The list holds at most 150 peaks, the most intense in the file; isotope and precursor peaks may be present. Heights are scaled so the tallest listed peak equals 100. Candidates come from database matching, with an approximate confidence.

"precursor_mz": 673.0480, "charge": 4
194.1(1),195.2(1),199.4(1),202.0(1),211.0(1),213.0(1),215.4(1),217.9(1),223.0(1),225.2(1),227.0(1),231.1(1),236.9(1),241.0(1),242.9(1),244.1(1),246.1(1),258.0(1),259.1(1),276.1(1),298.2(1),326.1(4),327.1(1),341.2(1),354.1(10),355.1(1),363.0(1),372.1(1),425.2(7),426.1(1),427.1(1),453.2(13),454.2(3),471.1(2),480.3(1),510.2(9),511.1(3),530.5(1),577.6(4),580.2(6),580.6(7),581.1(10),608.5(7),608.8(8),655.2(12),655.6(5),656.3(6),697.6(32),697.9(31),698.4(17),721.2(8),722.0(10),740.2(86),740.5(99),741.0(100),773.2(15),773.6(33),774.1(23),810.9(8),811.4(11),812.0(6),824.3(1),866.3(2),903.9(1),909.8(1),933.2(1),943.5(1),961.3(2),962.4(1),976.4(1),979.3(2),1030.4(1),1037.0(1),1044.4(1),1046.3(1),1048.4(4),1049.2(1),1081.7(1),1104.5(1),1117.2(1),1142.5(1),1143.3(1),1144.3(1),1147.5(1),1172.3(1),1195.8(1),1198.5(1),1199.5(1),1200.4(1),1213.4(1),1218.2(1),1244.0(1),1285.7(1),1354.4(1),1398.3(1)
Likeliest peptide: EEIVGAGDGMGQHDESEKIDNEMAK
Confidence: high
Other candidates: -
Mass error: -0.5 ppm | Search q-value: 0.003 | Protein: Protein SSP120 (SSP120, P39931) | Protein's organism: Saccharomyces cerevisiae | Order not fixed by the main ion series: E1-V4, G5-A6, G7-M10, G11-Q12, H13-K25
Peak identities: 354.1 b3-H2O or y6++; 453.2 b4-H2O; 454.2 b4-H2O isotope; 510.2 b5-H2O or y13-H2O+++; 577.6 y15+++; 581.1 b6-H2O; 697.6 y19+++; 740.5 y21+++; 773.2 y13++; 811.4 y23+++ or b9-NH3

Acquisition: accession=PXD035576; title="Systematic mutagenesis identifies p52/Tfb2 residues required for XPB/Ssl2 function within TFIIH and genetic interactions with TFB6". Species of origin: Saccharomyces cerevisiae. Digest: trypsin. The spectra were recorded on Orbitrap Eclipse. Fragment masses are of low resolution, good to about 0.5 m/z.